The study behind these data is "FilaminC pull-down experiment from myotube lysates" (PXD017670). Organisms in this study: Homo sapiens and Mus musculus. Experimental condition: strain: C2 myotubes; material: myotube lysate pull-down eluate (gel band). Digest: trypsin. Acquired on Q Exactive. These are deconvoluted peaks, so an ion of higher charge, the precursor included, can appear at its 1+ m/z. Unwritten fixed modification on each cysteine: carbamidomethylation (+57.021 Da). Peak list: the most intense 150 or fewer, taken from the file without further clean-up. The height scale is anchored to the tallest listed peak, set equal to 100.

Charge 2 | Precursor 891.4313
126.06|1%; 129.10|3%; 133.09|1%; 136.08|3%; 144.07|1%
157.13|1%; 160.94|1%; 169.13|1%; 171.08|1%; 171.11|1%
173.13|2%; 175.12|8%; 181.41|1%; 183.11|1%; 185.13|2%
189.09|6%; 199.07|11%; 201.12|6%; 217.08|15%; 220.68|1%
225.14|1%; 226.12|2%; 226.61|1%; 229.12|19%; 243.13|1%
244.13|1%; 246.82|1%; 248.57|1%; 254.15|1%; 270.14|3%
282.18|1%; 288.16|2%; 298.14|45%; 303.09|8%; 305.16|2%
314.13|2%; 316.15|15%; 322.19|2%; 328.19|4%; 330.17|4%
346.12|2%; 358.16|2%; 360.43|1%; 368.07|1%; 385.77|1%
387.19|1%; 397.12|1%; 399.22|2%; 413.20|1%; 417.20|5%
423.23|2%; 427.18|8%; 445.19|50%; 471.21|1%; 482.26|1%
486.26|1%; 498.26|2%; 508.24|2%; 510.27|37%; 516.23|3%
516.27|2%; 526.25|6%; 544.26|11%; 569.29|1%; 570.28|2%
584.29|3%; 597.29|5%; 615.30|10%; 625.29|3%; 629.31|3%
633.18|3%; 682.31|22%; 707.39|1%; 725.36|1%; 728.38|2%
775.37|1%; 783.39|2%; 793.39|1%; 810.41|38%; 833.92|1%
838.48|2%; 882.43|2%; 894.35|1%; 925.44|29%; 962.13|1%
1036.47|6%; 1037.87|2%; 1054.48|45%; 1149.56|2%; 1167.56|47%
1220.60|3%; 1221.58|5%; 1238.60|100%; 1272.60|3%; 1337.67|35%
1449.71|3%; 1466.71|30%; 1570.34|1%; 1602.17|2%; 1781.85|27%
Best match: DTVEVALEDKGDSTFR
Probability: 99%
PTMs: none
Chemical formula: C75H120N20O30
Mass error: +0.1 ppm
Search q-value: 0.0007
Organism: Homo sapiens
Peak annotations:
y1	175.12
y2	322.19
y3	423.23
y4	510.27
y5	625.29
y6	682.31
y7	810.41
y8	925.44
y9	1054.48
y10	1167.56
y10^2	584.29
y11	1238.60
y12	1337.67
y13	1466.71
y14^2	783.39
y15^2	833.92
b2	217.08
b3	316.15
b4	445.19
b5	544.26
b6	615.30
b7	728.38
b12	1272.60
y2-NH3	305.16
y9-H2O	1036.47
y10-H2O	1149.56
y11-H2O	1220.60
y11-NH3	1221.58
b2-H2O	199.07
b3-H2O	298.14
b4-H2O	427.18
b5-H2O	526.25
b6-H2O	597.29
b11-H2O^2	570.28
a2	189.09
a3	288.16
a4	417.20
a5	516.27
p-H2O^2	882.43
p	1781.85
internal AL-CO	157.13
internal VA	171.11
internal TV-CO	173.13
internal TV-H2O	183.11
internal AL	185.13
internal TV	201.12
internal VE	229.12
internal LE	243.13
internal DK	244.13
internal VEV	328.19
internal TVE	330.17
internal LED	358.16
internal VEVA	399.22
internal LEDK	486.26